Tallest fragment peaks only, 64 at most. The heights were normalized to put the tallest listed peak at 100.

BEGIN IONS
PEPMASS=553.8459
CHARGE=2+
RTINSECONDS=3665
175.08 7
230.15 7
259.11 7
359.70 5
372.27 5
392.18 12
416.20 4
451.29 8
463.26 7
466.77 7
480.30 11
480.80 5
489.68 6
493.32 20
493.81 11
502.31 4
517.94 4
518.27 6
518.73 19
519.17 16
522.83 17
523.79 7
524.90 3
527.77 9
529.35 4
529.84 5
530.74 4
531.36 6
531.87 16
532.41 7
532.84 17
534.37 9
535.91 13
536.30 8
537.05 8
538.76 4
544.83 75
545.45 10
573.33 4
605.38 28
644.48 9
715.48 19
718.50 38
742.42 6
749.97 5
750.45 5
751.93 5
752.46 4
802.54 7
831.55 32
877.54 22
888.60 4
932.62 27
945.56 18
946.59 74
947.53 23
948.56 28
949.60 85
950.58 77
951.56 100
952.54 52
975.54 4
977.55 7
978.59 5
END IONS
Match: (tmtpro)-SAAALLTR
How sure: 99%
Modified residues: a TMTpro tag on the N-terminus
Formula: C42[13C]7H88N12[15N]2O14
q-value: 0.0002
Protein match: Transcriptional regulator PqrA, TetR family (KY5_1355c, A0A291Q4C9)
Protein positions: 11-18
Measured neutral mass: 1105.677 Da
Order taken from the database: none
Fragment ions:
175.08: y1
259.11: y2-NH3
372.27: y3-NH3
392.18: b1
463.26: b2
502.31: y4
534.37: b3
544.83: parent-H2O 2+
573.33: y5
605.38: b4
644.48: y6
715.48: y7
718.50: b5
831.55: b6
932.62: b7

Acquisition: The biological material was derived from Streptomyces formicae. Conditions of this sample: material: whole-cell biomass; medium: SFM agar; time: 5 days growth. Digestion of the proteins employed trypsin. MS/MS on Orbitrap Eclipse, fragmentation by CID. The fragment scans are low resolution (about ±0.5 m/z).